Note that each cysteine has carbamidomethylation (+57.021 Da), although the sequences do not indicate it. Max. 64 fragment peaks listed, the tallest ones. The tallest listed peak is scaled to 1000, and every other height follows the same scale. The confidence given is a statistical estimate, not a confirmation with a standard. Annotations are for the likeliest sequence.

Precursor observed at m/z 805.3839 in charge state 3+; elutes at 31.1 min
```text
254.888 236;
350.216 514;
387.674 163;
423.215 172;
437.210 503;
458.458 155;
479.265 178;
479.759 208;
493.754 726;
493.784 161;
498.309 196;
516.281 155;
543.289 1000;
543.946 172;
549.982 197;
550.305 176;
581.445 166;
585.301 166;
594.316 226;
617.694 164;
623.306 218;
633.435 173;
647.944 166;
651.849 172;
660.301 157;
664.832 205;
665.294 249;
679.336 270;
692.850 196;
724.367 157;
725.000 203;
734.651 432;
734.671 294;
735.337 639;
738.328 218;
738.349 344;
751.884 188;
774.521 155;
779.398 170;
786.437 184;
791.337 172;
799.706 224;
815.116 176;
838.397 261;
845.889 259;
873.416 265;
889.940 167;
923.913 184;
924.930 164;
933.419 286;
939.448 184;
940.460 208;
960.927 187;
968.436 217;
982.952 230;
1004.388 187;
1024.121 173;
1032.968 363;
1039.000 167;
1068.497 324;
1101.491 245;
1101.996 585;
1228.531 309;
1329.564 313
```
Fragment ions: b10++ 543.29, b9++ 493.75, y19++ iso1 1102.00, b3+ 350.22, b8++ 437.21, y18++ 1032.97, b13++ 738.35, y9+ 1068.50, y11+ 1329.56, y10+ 1228.53, b6+ 679.34, b8+ 873.42, y7+ 838.40, b15++ 845.89, y11++ 665.29, y19++ 1101.49, parent-NH3+++ 799.71, y5+ 623.31, y17++ 968.44, y8+ iso1 940.46, b12-H2O++ 664.83, y16-H2O++ 923.91, y8+ 939.45, b4+ 479.27, b5+ 550.31, b19++ 1039.00, b17++ 924.93, y6+ 724.37
Candidate sequences:
  VLHEAEGHIVTCETNTGEVYR (confidence 99%)
PTMs: only the fixed ones; Calculated mass: 2413.1332 Da; Error: -1.4 ppm; Share of listed intensity explained: 54%; Cleavages seen: 16 of 20; Protein's organism: Homo sapiens; Order not shown by the fragments: V1-L2, G7-H8, E18-V19, Y20-R21

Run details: The sample was obtained from Homo sapiens. The sample: strain: FreeStyle 293-F; material: cells; treatment: vehicle (DMSO); time: 10 min. Proteolysis: trypsin.